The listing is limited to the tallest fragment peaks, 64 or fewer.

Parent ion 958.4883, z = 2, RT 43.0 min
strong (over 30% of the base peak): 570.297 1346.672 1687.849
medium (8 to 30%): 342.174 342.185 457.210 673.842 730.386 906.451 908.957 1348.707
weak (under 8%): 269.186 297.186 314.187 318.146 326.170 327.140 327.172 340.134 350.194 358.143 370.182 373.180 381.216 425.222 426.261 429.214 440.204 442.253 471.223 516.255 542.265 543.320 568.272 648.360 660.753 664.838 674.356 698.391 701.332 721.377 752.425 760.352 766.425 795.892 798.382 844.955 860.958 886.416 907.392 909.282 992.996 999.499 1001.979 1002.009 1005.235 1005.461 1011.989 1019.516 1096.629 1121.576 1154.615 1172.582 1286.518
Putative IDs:
  VEPMLPETLSNGLC(+57.02)SLR [0.99]
PTMs: carbamidomethylation on C14 | Formula: C81H138N22O27S2 | Error: +4.0 ppm | Intensity explained: 65% | Source protein: Ribonuclease R (rnr, A0A0H3CAS2) | Residues: 335-351 | Residues whose order the peaks leave open: P6-T8, S10-G12, L13-R17
Peaks accounted for:
648.360,y5
906.451,y8
1019.516,y9
1346.672,y12
673.842,y12²⁺
730.386,y13²⁺
795.892,y14²⁺
1687.849,y15
908.957,y16²⁺
326.170,b3
457.210,b4
570.297,b5
664.838,y12-H2O²⁺
721.377,y13-H2O²⁺
429.214,a4
340.134,int EPM-H2O
342.185,int PML
358.143,int EPM

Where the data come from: Sample origin: Caulobacter vibrioides NA1000. Experimental condition: strain: NA1000; material: whole cells. For digestion, trypsin was used. The spectra were recorded on timsTOF Pro.